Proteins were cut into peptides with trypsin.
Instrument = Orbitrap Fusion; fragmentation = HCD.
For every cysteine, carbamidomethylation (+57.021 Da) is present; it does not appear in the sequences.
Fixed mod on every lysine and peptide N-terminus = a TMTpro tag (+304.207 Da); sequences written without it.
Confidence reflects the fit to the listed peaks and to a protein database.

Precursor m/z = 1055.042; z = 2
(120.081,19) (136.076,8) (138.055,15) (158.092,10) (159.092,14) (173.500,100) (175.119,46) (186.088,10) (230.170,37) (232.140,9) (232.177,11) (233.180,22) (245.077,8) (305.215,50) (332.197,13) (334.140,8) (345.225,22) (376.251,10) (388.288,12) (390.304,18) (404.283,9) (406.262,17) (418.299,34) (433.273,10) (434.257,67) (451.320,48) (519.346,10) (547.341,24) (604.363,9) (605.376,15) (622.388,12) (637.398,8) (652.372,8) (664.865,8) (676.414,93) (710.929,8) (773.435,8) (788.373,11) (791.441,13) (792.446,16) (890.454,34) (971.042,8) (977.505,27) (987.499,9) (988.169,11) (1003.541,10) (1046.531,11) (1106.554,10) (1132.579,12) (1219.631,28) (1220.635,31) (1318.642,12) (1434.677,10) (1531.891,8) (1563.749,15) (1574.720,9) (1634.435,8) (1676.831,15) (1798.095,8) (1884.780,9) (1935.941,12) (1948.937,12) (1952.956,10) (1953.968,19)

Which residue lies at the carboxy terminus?
Arginine, written R.

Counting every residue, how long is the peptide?
17 amino acid residues.

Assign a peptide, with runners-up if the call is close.
ELGNGDIEGEDAFLLGR
Probability: 0.99

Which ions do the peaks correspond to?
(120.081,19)[imm F] (136.076,8)[unknown] (138.055,15)[unknown] (158.092,10)[y1-NH3] (159.092,14)[unknown] (173.500,100)[unknown] (175.119,46)[y1] (186.088,10)[unknown] (230.170,37)[unknown] (232.140,9)[y2] (232.177,11)[unknown] (233.180,22)[unknown] (245.077,8)[internal ED] (305.215,50)[tag ion] (332.197,13)[internal AFL] (334.140,8)[internal DAF] (345.225,22)[y3] (376.251,10)[unknown] (388.288,12)[unknown] (390.304,18)[unknown] (404.283,9)[unknown] (406.262,17)[a1] (418.299,34)[unknown] (433.273,10)[unknown] (434.257,67)[b1] (451.320,48)[unknown] (519.346,10)[a2] (547.341,24)[b2] (604.363,9)[b3] (605.376,15)[y5] (622.388,12)[unknown] (637.398,8)[unknown] (652.372,8)[unknown] (664.865,8)[unknown] (676.414,93)[y6] (710.929,8)[unknown] (773.435,8)[y7-H2O] (788.373,11)[unknown] (791.441,13)[y7] (792.446,16)[unknown] (890.454,34)[b6] (971.042,8)[unknown] (977.505,27)[y9] (987.499,9)[unknown] (988.169,11)[unknown] (1003.541,10)[b7] (1046.531,11)[p-NH3++] (1106.554,10)[y10] (1132.579,12)[b8] (1219.631,28)[y11] (1220.635,31)[y11 13C] (1318.642,12)[b10] (1434.677,10)[unknown] (1531.891,8)[unknown] (1563.749,15)[unknown] (1574.720,9)[unknown] (1634.435,8)[unknown] (1676.831,15)[unknown] (1798.095,8)[unknown] (1884.780,9)[unknown] (1935.941,12)[unknown] (1948.937,12)[unknown] (1952.956,10)[unknown] (1953.968,19)[unknown]

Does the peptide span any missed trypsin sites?
Missed cleavages: none.

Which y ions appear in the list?
y1, y2, y3, y5, y6, y7, y9, y10 and y11.